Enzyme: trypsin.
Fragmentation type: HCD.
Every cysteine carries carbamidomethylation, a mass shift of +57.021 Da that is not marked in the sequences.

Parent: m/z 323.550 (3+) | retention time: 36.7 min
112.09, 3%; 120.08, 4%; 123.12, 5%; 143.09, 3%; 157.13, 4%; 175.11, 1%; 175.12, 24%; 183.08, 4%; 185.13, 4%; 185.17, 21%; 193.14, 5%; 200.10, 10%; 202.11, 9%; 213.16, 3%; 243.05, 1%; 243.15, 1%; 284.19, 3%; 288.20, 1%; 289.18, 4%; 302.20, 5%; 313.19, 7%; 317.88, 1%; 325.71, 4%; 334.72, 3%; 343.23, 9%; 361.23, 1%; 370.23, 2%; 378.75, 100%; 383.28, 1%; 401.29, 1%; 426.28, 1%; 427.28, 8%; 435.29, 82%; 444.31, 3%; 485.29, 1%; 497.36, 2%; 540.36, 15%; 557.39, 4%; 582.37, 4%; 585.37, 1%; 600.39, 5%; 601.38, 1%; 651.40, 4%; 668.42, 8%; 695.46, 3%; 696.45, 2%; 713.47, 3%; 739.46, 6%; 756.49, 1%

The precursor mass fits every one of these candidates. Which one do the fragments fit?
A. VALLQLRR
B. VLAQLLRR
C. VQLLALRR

B, i.e. VLAQLLRR. Matches among the b and y ions: 4 for A, 8 for B and 3 for C.

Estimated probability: 0.90
Explained peaks:
378.75	y6++
435.29	y7++
175.12	y1
185.17	a2
540.36	y4-NH3
200.10	internal AQ
343.23	y5++
427.28	y3-NH3
668.42	y5-NH3
313.19	internal LAQ
739.46	y6-NH3
157.13	internal LA-CO
557.39	y4
185.13	internal LA
112.09	imm R-NH3
213.16	b2
444.31	y3
370.23	y6-NH3++
317.88	p-NH3+++
426.28	internal LAQL
383.28	internal LLR
756.49	y6